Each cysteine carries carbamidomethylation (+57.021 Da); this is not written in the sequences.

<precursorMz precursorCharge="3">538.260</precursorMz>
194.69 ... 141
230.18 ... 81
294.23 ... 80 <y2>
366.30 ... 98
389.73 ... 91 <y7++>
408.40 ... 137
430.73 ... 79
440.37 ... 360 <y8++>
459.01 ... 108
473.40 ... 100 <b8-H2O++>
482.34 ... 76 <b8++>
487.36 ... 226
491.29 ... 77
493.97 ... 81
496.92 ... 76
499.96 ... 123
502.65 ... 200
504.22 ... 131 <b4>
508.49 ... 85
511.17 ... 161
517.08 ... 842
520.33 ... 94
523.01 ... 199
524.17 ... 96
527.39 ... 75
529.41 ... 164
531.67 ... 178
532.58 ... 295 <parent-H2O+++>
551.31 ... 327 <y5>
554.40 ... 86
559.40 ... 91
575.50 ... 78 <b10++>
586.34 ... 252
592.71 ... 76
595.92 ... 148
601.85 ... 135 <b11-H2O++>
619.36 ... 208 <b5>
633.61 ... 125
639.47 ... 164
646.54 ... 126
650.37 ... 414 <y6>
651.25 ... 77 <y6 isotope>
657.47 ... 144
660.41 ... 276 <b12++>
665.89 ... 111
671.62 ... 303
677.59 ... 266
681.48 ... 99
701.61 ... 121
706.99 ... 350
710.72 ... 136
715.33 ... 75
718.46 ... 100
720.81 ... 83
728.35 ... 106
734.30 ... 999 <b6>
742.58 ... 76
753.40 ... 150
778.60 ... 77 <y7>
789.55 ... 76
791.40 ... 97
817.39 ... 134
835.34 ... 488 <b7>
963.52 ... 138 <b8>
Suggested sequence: SRMEDDTKVSAVM[Oxidation]K
Chance of being right: 0.99
Formula: C64H113N19O25S2
Cleavages seen: 8 of 13
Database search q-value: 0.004

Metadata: Experimental condition: run type: fraction series; organism: Candidatus Nanohaloarchaeum antarcticus with Halorubrum lacusprofundi (enrichment co-culture); material: cells (whole cell protein extract); extract: SDS-PAGE gel slice, in-gel trypsin digest; fraction: gel slice below 52 kDa. The protease here was trypsin. The data come from Orbitrap Fusion Lumos. MS2 resolution: low (0.5 m/z tolerance).